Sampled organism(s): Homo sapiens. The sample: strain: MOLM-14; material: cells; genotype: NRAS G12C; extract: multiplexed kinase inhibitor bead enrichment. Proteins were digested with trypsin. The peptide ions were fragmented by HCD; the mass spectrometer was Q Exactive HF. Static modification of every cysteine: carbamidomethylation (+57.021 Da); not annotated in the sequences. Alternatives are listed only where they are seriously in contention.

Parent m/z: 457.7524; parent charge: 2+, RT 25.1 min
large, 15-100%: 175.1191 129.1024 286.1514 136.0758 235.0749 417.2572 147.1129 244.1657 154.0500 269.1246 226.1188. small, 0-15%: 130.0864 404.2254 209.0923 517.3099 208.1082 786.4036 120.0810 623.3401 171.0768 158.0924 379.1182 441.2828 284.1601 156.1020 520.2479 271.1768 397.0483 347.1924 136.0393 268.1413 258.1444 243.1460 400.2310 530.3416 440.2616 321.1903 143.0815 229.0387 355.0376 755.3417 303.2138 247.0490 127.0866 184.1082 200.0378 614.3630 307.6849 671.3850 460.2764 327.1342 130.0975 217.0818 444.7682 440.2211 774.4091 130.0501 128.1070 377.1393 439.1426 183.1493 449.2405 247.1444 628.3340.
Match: KYYLAEK
Est. probability: 0.90
Alternatives: none in contention
Modifications: none
Elemental formula: C44H67N9O12
Calculated monoisotopic mass: 913.4909 Da
Precursor error: -0.7 ppm
Matched intensity: 24%
Bond coverage: 5 of 6
Source protein: Tyrosine-protein kinase Tec (TEC, P42680)
Location: 311-317
Taxon: Homo sapiens
Neutral mass: 913.490 Da
Assigned peaks:
y1	147.1129
y3	347.1924
y4	460.2764
y5	623.3401
y6	786.4036
y1-H2O	129.1024
y1-NH3	130.0864
y2-H2O	258.1444
parent-NH3^2	449.2405
Y immonium	136.0758